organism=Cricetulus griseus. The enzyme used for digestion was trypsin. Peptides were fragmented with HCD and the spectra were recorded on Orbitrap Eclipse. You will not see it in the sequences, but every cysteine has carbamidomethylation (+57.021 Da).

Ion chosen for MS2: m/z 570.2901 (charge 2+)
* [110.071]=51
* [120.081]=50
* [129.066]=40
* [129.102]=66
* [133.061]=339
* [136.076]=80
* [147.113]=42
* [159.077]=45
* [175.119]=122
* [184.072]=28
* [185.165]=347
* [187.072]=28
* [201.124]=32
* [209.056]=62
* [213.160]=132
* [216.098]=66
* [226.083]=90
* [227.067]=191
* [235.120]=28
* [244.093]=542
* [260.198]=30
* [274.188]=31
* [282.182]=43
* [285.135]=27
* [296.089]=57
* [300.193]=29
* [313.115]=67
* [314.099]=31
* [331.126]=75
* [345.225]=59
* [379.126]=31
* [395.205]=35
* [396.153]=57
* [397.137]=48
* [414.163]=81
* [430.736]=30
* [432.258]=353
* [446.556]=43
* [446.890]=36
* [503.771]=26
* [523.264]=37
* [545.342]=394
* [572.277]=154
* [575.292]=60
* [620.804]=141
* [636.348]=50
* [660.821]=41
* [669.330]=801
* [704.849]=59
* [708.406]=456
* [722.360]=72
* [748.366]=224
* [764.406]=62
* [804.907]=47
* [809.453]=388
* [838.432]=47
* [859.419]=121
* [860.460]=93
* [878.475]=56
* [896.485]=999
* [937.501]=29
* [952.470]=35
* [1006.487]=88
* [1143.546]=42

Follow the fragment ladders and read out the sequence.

The precursor ion (m/z 570.2901, charge 2+) has a neutral mass of 1138.566 Da.

y series read C-terminus first; origin at water plus a proton (19.018):
y1 175.119: +156.101 = R
y2 274.188: +99.069 = V
y3 345.225: +71.037 = A
y4 432.258: +87.033 = S
y5 545.342: +113.084 = L/I
y6 708.406: +163.064 = Y
y7 809.453: +101.047 = T
y8 896.485: +87.032 = S
From the last y ion to the whole peptide (MH+): 243.09 = a gap (could be D + Q, or E + N, or G + W, in either order)

b ladder (N-terminus first), start = proton (1.007):
b2 244.093: +243.086 = a gap (could be D + Q, or E + N, or G + W, in either order)
b3 331.126: +87.033 = S

Sequence with mass gaps: [243.086]STYLSAVR. L = Leu or Ile.

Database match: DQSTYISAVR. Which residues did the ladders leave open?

- DQ: calculated 243.086, observed 243.086
Calculated mass 1138.562 Da; observed 1138.566 Da.

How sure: high
Identified fragments: 175.119 y1; 274.188 y2; 345.225 y3; 432.258 y4; 545.342 y5; 708.406 y6; 809.453 y7; 896.485 y8; 244.093 b2; 331.126 b3; 878.475 y8-H2O; 503.771 y9-H2O²⁺; 226.083 b2-H2O; 227.067 b2-NH3; 313.115 b3-H2O; 314.099 b3-NH3; 414.163 b4-H2O; 216.098 a2; 159.077 internal-SA; 201.124 internal-IS; 136.076 imm(Y)
Probable second peptide in the scan: VLSAPPHFHFGQTNR, 3+, precursor 569.96. Ions: 213.160 b2; 300.193 b3; 575.292 y5; 722.360 y6; 859.419 y7; 1006.487 y8; 1143.546 y9